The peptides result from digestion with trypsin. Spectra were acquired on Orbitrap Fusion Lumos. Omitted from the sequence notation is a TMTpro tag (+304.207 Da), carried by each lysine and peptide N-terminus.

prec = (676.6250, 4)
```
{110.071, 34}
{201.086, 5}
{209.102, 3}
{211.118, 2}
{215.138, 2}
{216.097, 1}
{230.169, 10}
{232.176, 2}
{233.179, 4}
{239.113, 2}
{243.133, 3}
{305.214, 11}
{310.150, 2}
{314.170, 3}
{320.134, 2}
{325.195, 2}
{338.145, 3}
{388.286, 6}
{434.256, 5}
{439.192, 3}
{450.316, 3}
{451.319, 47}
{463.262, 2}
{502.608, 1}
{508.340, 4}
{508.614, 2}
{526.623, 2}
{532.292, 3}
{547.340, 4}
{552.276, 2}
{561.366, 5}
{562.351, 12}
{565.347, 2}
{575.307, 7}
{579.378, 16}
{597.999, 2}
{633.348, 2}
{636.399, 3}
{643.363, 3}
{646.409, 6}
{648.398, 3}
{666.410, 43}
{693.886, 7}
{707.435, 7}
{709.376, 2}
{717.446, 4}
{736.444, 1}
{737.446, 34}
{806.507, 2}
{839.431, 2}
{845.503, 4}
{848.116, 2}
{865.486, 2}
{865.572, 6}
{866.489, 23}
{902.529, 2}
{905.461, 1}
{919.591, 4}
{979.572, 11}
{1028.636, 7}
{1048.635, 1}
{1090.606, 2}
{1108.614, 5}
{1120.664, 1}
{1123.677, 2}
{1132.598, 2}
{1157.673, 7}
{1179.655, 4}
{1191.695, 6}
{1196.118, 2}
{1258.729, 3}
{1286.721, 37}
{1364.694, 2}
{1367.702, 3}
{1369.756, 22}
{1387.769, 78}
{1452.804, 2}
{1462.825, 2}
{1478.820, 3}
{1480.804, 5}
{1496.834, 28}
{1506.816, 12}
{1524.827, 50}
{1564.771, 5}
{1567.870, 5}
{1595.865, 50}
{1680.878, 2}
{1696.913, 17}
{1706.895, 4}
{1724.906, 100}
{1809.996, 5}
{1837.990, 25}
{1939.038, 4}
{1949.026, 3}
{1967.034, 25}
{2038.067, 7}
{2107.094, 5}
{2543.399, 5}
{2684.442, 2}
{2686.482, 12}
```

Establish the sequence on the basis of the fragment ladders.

The precursor ion (m/z 676.6250, charge 4+) has a neutral mass of 2702.471 Da.

y-ion ladder, read starting at the C-terminus, from H2O plus a proton (19.018):
y1 451.319: +432.301 = K(+304.21)
y2 579.378: +128.059 = Q
y3 666.410: +87.032 = S
y4 737.446: +71.036 = A
y5 866.489: +129.043 = E
y6 979.572: +113.083 = L/I
y7 1108.614: +129.042 = E
y8 1179.655: +71.041 = A
Intact peptide (MH+) less the final y ion: 1523.82 = a gap of unknown composition

With a proton (1.007) as the starting point, the b ladder from the N-terminus reads:
b2 865.572: +864.565 = a mass that would fit K(+304.21) + Q, after taking off the terminal +304.21
b3 1028.636: +163.064 = Y
b4 1157.673: +129.037 = E
b5 1286.721: +129.048 = E
b6 1387.769: +101.048 = T
b7 1524.827: +137.058 = H
b8 1595.865: +71.038 = A
b9 1724.906: +129.041 = E
b10 1837.990: +113.084 = L/I
b11 1967.034: +129.044 = E
b12 2038.067: +71.033 = A
Last b ion to MH+ minus water: 647.40 = a gap of unknown composition

Partial sequence: [864.565 Da]YEETHAELEASQK. Read L as L or I.

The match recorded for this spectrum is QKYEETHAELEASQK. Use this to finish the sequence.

864.565 = (+304.21)-QK(+304.21) (calculated 864.568)
Whole peptide: calculated 2702.470 Da, measured 2702.471.

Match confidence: 99%
Peak identities:
- imm(H), 110.071
- int. AE, 201.086
- int. HA, 209.102
- int. TH-CO, 211.118
- int. EL-CO, 215.138
- int. SQ, 216.097
- int. TH, 239.113
- int. EL, 243.133
- tag ion, 305.214
- int. THA, 310.150
- int. AEL, 314.170
- int. HAE-H2O, 320.134
- y_3-NH3(2+), 325.195
- int. HAE, 338.145
- int. ETHA, 439.192
- y_1, 451.319
- y_2-H2O, 561.366
- y_2-NH3, 562.351
- y_2, 579.378
- y_3-H2O, 648.398
- y_3, 666.410
- y_10(2+), 709.376
- y_4, 737.446
- b_2, 865.572
- y_5, 866.489
- y_6, 979.572
- b_3, 1028.636
- y_7-H2O, 1090.606
- y_7, 1108.614
- b_4, 1157.673
- y_8, 1179.655
- a_5, 1258.729
- b_5, 1286.721
- b_6-H2O, 1369.756
- b_6, 1387.769
- a_7, 1496.834
- b_7-H2O, 1506.816
- b_7, 1524.827
- a_8, 1567.870
- b_8, 1595.865
- a_9, 1696.913
- b_9-H2O, 1706.895
- b_9, 1724.906
- a_10, 1809.996
- b_10, 1837.990
- a_11, 1939.038
- b_11-H2O, 1949.026
- b_11, 1967.034
- b_12, 2038.067
- b_13-H2O, 2107.094